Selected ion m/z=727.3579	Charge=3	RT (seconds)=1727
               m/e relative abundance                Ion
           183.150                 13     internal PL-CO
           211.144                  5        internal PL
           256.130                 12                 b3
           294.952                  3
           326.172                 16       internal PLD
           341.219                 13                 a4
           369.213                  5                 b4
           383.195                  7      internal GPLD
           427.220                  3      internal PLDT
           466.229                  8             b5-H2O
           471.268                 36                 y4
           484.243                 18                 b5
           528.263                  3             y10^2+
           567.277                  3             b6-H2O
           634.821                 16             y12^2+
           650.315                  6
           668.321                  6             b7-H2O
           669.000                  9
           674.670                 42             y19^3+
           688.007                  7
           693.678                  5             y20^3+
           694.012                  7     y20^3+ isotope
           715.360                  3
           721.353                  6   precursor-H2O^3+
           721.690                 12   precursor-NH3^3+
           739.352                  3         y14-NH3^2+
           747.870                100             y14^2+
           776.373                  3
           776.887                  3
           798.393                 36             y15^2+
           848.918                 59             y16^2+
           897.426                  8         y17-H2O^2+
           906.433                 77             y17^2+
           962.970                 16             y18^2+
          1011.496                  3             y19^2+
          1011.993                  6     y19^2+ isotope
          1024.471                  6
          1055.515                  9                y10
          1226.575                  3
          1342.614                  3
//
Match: TGPLDTTPEGRPGEVSDAPQR
P(correct): 90%
Not ruled out: nothing close
Chemical formula: C90H146N28O35; Calculated monoisotopic mass: 2179.0505 Da; Precursor error: +0.6 ppm; Matched intensity: 93%; Backbone bonds with an ion: 10 of 20; Organism: Homo sapiens; Order not shown by the fragments: P8-E9, G10-R11, P12-D17, A18-R21

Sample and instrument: Material from Homo sapiens was analysed. Acquired with HCD fragmentation.